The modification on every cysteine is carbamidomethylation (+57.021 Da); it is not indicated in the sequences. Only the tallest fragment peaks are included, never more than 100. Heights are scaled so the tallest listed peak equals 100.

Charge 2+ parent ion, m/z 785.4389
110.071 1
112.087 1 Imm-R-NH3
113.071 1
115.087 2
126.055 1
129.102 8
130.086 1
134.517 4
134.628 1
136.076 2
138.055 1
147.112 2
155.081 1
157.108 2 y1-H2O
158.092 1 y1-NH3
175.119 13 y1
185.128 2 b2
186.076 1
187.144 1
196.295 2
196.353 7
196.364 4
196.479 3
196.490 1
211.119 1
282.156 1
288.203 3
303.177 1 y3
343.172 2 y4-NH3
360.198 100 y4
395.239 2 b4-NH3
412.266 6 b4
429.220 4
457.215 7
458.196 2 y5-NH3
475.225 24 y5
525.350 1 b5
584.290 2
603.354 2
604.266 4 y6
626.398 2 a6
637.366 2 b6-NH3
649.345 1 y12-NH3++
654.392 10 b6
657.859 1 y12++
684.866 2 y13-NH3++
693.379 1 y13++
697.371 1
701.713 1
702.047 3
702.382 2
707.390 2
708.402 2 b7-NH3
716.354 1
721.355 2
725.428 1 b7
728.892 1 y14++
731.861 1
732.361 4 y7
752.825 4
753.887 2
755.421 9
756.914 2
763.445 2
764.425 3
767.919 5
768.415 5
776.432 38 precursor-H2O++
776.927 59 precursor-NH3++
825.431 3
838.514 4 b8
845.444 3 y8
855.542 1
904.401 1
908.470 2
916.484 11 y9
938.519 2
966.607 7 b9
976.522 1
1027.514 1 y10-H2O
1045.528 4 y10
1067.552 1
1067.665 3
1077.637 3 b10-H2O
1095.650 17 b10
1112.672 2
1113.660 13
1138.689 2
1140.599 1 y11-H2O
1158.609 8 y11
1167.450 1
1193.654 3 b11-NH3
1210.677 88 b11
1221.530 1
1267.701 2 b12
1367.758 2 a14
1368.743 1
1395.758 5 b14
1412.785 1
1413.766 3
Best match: LAARLEALKEN(deam)GGAR
Conf.: secure, 99%
Modifications: deamidation on N11; Chemical formula: C66H116N22O22; Theoretical neutral mass: 1568.8635 Da; Bond coverage: 13 of 14; Measured neutral mass: 1568.863 Da; Order taken from the database: G13-A14

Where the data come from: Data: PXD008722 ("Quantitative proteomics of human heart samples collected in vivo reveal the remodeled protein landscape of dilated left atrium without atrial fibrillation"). Taxonomy: Homo sapiens. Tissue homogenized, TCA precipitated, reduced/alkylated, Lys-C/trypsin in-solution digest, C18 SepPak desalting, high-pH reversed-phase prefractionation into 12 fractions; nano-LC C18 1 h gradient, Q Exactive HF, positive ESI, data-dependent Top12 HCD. Sample details: material: right atrium biopsy; clinical group: mitral valve regurgitation; fraction: 11. Cleavage enzyme: trypsin. Fragmentation used: HCD.